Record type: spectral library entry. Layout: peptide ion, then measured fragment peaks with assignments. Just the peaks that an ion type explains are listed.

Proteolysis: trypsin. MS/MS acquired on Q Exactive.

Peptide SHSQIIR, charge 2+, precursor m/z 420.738
158.0923 60 y1-NH3, 175.1189 305 y1, 197.1028 196 a2, 216.0981 153 int SQ, 225.0976 671 b2,
271.1760 58 y2-NH3, 329.1844 48 int SQI, 368.2178 76 y6-H2O(2+), 377.2219 101 y6(2+), 411.7329 60 prec-H2O(2+),
529.3469 159 y4, 616.3765 1000 y5
Posterior probability: 0.98

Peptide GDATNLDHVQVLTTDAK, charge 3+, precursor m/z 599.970
129.1020 140 y1-H2O, 147.1125 206 y1, 173.0548 74 b2, 200.1389 1000 y2-H2O, 218.1495 386 y2,
327.2026 87 int VQV, 434.2201 77 y4, 535.2717 202 y5, 648.3478 82 y6, 747.4218 112 y7,
875.4789 109 y8, 974.5510 87 y9
Posterior probability: 0.99

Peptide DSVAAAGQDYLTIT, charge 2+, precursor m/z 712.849
120.0658 184 y1, 136.0752 215 Imm-Y, 203.0661 175 b2, 215.1387 428 y2-H2O, 233.1486 540 y2,
284.1228 1000 b3-H2O, 302.1343 560 b3, 373.1708 508 b4, 444.2076 147 b5, 497.2312 117 b6-H2O,
515.2429 129 b6
Posterior probability: 0.99